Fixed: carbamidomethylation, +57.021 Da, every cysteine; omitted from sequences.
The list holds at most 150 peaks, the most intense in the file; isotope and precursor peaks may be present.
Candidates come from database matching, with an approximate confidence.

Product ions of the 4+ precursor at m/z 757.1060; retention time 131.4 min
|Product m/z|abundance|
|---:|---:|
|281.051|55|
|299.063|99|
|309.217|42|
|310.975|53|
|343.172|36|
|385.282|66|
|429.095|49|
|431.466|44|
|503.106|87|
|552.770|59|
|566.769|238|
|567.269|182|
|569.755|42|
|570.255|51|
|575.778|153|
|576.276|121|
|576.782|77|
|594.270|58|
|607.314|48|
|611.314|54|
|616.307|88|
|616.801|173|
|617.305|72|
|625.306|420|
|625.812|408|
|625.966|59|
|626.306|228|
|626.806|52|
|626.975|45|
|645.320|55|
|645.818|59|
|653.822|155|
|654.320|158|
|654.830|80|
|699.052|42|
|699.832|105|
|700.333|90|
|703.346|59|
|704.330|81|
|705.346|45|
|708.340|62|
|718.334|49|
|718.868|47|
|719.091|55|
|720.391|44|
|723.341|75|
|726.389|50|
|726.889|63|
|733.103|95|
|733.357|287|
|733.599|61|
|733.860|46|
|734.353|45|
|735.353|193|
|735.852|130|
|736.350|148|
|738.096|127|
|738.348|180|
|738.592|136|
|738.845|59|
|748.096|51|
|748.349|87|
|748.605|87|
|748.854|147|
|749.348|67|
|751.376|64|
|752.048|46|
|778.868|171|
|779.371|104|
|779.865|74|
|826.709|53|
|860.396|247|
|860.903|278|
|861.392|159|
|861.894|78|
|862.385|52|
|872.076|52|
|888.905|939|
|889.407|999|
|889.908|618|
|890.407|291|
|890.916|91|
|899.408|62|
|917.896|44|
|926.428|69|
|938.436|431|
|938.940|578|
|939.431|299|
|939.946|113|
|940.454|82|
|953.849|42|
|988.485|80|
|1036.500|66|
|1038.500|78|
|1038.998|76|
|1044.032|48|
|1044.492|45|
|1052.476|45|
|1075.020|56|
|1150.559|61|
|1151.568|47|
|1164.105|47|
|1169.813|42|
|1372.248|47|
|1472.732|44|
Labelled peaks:
y9^2	569.755
y11^2	699.832
y14^2	860.396
y15^2	888.905
y16^2	938.436
y16^3	625.966
y18^2	1038.500
b10	1150.559
b10^2	575.778
b11^2	625.306
b12^2	653.822
b13^2	735.353
b14^2	778.868
b10-H2O^2	566.769
b11-H2O^2	616.307
b11-NH3^2	616.801
b10-H2O^2 13C	567.269
y9^2 13C	570.255
b10^2 13C	576.276
b10^2 13C2	576.782
b11-NH3^2 13C	617.305
b11^2 13C	625.812
b12^2 13C	654.320
y11^2 13C	700.333
b13^2 13C	735.852
b13^2 13C2	736.350
b14^2 13C	779.371
b14^2 13C2	779.865
y14^2 13C	860.903
y15^2 13C	889.407
y15^2 13C2	889.908
y15^2 13C3	890.407
y16^2 13C	938.940
y18^2 13C	1038.998
b10 13C	1151.568
Best candidate: TKNEENYATVVGYSAFLHCEYFASPK (confidence 90%)
Modifications: only the fixed ones
Chemical formula: C137H197N33O43S
Mass error: -0.5 ppm
Explained intensity: 61%
Bond coverage: 8 of 25
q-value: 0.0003
Source protein: Neural cell adhesion molecule L1-like protein (Chl1, P70232)
Residues: 427-452
Species: Mus musculus
Neutral mass: 3024.395 Da
Order taken from the database: T1-A8, T9-V10, F16-L17, H18-K26

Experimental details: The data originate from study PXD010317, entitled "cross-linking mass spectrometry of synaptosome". Source organism: Mus musculus. Cleavage enzyme: trypsin. The instrument in this experiment was LTQ Orbitrap Elite; ions were fragmented by CID.